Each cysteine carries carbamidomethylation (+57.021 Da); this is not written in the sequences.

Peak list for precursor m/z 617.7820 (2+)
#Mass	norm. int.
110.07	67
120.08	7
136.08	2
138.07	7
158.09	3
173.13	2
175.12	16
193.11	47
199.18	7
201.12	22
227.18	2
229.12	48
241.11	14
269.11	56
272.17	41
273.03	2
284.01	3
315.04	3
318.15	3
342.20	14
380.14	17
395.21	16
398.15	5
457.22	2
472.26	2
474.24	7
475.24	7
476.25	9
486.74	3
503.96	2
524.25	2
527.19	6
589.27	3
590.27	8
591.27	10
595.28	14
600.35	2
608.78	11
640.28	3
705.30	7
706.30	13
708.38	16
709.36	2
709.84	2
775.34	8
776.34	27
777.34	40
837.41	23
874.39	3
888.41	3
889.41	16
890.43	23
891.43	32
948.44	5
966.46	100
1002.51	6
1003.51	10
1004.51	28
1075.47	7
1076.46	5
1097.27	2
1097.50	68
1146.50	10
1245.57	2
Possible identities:
1) HMEELAQ[Deamidated]GYR (confident, 99%)
Modified residues: deamidation on Q7; Formula: C52H79N15O18S; Calculated mass: 1233.5448 Da; Mass error: +3.7 ppm; Matched intensity: 47%; Precursor neutral mass: 1233.549 Da
Ions assigned:
966.46	y8
1097.50	y9
110.07	imm(H)
269.11	b2
837.41	y7
380.14	b3-H2O
395.21	y3
708.38	y6
175.12	y1
241.11	a2
595.28	y5
608.78	precursor-H2O^2
527.19	b4
948.44	y8-H2O
398.15	b3
158.09	y1-NH3
640.28	b5
136.08	imm(Y)
524.25	y4

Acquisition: The origin of the sample is Homo sapiens. The proteins were cleaved with trypsin. MS2 fragmentation method: HCD.